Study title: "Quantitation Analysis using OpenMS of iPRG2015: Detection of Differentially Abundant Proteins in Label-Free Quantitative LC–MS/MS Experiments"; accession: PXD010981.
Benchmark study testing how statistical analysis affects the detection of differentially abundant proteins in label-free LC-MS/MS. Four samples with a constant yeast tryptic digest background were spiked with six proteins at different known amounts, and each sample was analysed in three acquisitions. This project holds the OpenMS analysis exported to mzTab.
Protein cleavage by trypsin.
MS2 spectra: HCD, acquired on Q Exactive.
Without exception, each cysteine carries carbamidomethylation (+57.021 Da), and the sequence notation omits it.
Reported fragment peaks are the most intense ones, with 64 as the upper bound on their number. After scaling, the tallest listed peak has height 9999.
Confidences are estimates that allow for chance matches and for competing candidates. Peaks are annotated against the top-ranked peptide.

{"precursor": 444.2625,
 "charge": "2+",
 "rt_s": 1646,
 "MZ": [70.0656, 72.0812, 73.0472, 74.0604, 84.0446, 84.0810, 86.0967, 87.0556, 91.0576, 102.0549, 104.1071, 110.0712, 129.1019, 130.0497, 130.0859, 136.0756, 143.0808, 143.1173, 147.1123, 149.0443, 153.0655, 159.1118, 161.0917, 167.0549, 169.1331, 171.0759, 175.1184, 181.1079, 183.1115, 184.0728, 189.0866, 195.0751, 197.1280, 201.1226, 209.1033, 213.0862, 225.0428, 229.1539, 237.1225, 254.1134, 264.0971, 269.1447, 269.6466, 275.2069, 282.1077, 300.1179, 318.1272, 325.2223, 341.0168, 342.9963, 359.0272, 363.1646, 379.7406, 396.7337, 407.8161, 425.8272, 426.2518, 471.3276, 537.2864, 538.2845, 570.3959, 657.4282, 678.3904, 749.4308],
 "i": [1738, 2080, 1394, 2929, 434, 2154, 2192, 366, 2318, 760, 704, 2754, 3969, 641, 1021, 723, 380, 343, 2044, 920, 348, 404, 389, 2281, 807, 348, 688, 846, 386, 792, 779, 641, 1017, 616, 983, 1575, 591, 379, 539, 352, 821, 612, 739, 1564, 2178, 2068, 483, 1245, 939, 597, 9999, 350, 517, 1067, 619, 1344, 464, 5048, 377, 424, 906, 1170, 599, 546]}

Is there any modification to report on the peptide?
Yes; acetylation on the N-terminus.

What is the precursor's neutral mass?
That works out to 886.510 Da: (m/z − 1.00728) × 2.

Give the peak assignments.
y1 +K 147.11
y2 +K 275.21
y4 +PV 471.33
y5 +V 570.40
y6 +S 657.43
y7²⁺ +T 379.74
b1 +[+42.0106]-S 130.05
b3 +TS 318.13
y1-H2O 129.10
y1-NH3 130.09
b2-H2O 213.09
b3-H2O 300.12
a1 102.05
int(PVK) 325.22
imm P 70.07
imm V 72.08
imm T 74.06
imm K-NH3 84.08

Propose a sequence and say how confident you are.
[+42.0106]-STSVPVKK, almost certain, 99%